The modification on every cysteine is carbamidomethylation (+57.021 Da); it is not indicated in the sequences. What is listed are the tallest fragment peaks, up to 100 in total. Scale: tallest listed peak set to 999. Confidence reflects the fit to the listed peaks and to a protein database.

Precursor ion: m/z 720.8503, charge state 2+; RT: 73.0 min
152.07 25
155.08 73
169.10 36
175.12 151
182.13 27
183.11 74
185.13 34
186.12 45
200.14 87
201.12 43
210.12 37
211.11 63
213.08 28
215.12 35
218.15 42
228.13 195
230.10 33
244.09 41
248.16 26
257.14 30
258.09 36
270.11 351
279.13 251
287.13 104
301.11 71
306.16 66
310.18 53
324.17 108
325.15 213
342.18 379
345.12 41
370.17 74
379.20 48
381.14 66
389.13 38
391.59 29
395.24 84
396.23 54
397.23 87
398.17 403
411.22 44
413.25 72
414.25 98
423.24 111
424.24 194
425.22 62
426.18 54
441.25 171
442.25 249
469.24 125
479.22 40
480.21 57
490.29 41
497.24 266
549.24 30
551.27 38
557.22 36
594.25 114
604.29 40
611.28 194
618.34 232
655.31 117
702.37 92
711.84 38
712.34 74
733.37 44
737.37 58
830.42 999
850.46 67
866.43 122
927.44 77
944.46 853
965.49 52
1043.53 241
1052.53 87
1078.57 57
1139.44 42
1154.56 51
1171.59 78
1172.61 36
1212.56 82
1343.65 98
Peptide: PGDQVNPDQAIMR (confident, 99%)
Mods: none
Chemical formula: C59H97N19O21S
Monoisotopic mass: 1439.6827 Da
Matched intensity: 60%
Bond coverage: 11 of 12
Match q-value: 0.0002
Protein: Pyruvate carboxylase c-terminal domain (pycA, O67484)
Precursor neutral mass: 1439.686 Da
Fragment ions: 830.42 (y7+) | 944.46 (y8+) | 398.17 (b4+) | 342.18 (int QVN) | 270.11 (b3+) | 497.24 (b5+) | 1043.53 (y9+) | 618.34 (y5+) | 228.13 (int QV) | 611.28 (b6+) | 175.12 (y1+) | 469.24 (a5+) | 594.25 (b6-NH3+) | 1343.65 (y12+) | 200.14 (int QV-CO) | 1171.59 (y10+) | 927.44 (y8-NH3+) | 370.17 (a4+) | 712.34 (precursor-NH3++) | 155.08 (b2+) | 301.11 (int GDQ) | 306.16 (y2+) | 381.14 (b4-NH3+) | 480.21 (b5-NH3+) | 1154.56 (y10-NH3+) | 733.37 (y6+) | 244.09 (int DQ) | 490.29 (y4+) | 479.22 (b5-H2O+) | 711.84 (precursor-H2O++) | 185.13 (int AI)

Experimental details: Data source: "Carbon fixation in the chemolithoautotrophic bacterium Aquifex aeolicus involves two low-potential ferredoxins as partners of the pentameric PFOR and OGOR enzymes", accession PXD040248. This one is from Aquifex aeolicus. Conditions of this sample: strain: VF5; material: cells; medium: SME mineral medium with thiosulfate under H2/CO2; time: late exponential phase; extract: total protein extract (5% SDS), S-Trap digestion. The sample was digested using trypsin. The peptide ions were fragmented by HCD; the mass spectrometer was Q Exactive.